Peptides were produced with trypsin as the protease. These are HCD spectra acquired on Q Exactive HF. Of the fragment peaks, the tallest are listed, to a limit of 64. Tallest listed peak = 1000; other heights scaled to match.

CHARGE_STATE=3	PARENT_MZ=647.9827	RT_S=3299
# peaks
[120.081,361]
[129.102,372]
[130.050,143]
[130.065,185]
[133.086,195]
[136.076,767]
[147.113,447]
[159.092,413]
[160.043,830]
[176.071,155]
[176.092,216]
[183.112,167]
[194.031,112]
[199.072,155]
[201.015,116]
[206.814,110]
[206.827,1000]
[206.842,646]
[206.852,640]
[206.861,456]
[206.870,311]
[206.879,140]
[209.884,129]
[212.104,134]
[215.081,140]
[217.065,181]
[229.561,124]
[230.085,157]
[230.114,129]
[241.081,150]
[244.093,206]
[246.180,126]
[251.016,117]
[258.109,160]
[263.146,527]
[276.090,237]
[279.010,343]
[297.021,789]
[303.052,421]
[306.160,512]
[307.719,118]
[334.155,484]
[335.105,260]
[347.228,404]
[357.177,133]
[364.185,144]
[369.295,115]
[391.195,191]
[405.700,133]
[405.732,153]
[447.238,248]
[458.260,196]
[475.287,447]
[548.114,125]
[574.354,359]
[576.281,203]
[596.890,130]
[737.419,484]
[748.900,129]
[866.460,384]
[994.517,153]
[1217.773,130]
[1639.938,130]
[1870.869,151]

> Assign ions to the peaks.
y1+ at 147.113; y2+ at 246.180; y3+ at 347.228; y4+ at 475.287; y5+ at 574.354; y6+ at 737.419; y7+ at 866.460; y8+ at 994.517; b2+ at 334.155; b3+ at 447.238; b4+ at 576.281; y1-H2O+ at 129.102; y4-NH3+ at 458.260; a2+ at 306.160; int(IEN) at 357.177; int(YVQ) at 391.195; Imm-F at 120.081; Imm-Y at 136.076; Imm-W at 159.092

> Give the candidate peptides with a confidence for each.
1. WFIENEEQEYVQTVK - 0.99